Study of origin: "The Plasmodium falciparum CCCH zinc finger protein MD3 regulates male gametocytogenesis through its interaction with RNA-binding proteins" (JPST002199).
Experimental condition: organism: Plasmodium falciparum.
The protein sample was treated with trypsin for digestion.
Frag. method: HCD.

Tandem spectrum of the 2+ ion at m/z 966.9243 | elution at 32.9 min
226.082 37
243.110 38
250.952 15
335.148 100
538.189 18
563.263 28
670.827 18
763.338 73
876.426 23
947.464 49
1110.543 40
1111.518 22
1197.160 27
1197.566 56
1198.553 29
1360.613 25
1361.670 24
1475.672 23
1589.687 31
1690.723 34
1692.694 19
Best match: NQTNDYSYAIAELDC(cam)R (confidence 99%)
PTMs: carbamidomethylation on C15 | Elemental formula: C80H121N23O31S | Precursor error: +1.1 ppm | Intensity explained: 76% | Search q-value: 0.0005 | Neutral mass: 1931.834 Da | Order not shown by the fragments: N1-Q2, A11-E12, L13-D14, C15-R16
Ions assigned:
226.082 37 b2-NH3
243.110 38 b2
250.952 15 unknown
335.148 100 y2
538.189 18 unknown
563.263 28 y4
670.827 18 unknown
763.338 73 y6
876.426 23 y7
947.464 49 y8
1110.543 40 y9
1111.518 22 unknown
1197.160 27 unknown
1197.566 56 y10
1198.553 29 unknown
1360.613 25 y11
1361.670 24 unknown
1475.672 23 y12
1589.687 31 y13
1690.723 34 y14
1692.694 19 unknown